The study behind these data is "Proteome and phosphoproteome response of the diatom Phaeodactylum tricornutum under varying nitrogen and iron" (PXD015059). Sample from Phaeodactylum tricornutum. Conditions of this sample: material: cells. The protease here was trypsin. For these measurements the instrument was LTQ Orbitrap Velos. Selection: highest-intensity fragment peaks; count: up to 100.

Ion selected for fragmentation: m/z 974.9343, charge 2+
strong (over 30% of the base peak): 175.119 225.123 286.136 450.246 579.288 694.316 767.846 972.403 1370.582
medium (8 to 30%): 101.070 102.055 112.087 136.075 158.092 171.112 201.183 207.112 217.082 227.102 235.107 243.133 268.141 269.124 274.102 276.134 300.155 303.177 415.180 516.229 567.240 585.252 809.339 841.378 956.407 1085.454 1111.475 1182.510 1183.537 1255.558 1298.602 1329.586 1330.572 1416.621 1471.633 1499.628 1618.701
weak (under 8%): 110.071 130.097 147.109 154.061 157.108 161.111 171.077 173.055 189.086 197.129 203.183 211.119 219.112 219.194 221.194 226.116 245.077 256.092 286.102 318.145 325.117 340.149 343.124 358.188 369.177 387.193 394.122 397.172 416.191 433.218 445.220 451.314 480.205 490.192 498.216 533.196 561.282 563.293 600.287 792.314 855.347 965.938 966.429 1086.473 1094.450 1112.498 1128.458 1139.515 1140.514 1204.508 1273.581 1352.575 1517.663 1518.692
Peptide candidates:
1. (+42.01)-SLGDTSFARYDDEFQR | very high, 99%
Modifications: acetylation on the N-terminus
Chemical formula: C84H121N23O31
Error: -3.0 ppm
Share of listed intensity explained: 69%
Source protein: Vesicle transport v-SNARE N-terminal domain-containing protein (PTTT1_LOCUS16438, A0A8J9S445)
Position in protein: 2-17
Protein's organism: Phaeodactylum tricornutum
Measured neutral mass: 1947.854 Da
Labelled peaks: 101.070 (immonium Q); 102.055 (a1); 112.087 (immonium R-17); 136.075 (immonium Y); 157.108 (y1-18); 158.092 (y1-17); 171.077 (internal TS-18); 171.112 (internal LG); 173.055 (internal GD); 175.119 (y1); 189.086 (internal TS); 207.112 (internal SF-28); 217.082 (internal DT); 219.112 (internal FA); 225.123 (b2-18); 235.107 (internal SF); 243.133 (b2); 245.077 (internal DE); 256.092 (internal GDT-18); 274.102 (internal GDT); 276.134 (internal FQ); 300.155 (b3); 303.177 (y2); 394.122 (internal YDD); 397.172 (b4-18); 415.180 (b4); 433.218 (y3-17); 450.246 (y3); 498.216 (b5-18); 516.229 (b5); 561.282 (y4-18); 579.288 (y4); 585.252 (b6-18); 694.316 (y5); 767.846 (y12^2+); 792.314 (y6-17); 809.339 (y6); 965.938 (precursor-18^2+); 966.429 (precursor-17^2+); 972.403 (y7); 1111.475 (y8-17); 1182.510 (y9-17); 1255.558 (b11); 1329.586 (y10-17); 1352.575 (b12-18); 1370.582 (b12); 1416.621 (y11-17); 1471.633 (a13); 1499.628 (b13); 1517.663 (y12-17)